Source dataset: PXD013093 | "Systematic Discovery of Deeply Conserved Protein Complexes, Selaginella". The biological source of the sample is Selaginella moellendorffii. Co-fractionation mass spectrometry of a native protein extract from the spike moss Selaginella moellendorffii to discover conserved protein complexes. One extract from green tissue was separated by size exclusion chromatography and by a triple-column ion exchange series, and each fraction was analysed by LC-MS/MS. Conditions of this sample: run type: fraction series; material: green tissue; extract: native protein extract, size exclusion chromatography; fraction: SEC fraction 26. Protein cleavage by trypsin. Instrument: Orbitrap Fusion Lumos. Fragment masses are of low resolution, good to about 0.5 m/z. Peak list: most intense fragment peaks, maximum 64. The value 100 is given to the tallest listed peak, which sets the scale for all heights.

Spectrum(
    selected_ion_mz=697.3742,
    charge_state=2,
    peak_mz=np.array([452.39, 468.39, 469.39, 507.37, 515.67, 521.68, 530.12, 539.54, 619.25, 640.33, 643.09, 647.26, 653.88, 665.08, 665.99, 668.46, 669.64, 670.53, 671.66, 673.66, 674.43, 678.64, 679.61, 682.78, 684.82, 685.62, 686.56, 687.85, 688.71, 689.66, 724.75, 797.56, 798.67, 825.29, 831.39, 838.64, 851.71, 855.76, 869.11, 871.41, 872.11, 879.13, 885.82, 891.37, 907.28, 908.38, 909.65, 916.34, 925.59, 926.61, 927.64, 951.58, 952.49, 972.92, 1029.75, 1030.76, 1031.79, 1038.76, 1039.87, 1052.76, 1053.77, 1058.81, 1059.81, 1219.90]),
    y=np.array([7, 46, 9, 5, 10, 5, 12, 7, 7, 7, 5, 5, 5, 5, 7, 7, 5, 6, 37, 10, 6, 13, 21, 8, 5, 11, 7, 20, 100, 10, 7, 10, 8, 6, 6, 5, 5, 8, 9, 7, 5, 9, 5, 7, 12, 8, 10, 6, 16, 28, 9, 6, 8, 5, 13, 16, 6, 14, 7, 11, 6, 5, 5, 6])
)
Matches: {"QGAVLQEEAPPVR": "99%"}
Modifications: none
Formula: C60H100N18O20
Calculated mass: 1392.7361 Da
Explained intensity: 37%
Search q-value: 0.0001
Species: Selaginella moellendorffii
Observed mass: 1392.734 Da
Order not shown by the fragments: Q1-V4, P10-R13
Fragment matches: 452.39 [b5-NH3], 468.39 [y4], 469.39 [b5], 539.54 [y5], 668.46 [y6], 688.71 [precursor-H2O^2], 797.56 [y7], 925.59 [y8], 926.61 [b9], 927.64 [b9 M+1], 1038.76 [y9], 1039.87 [y9 M+1]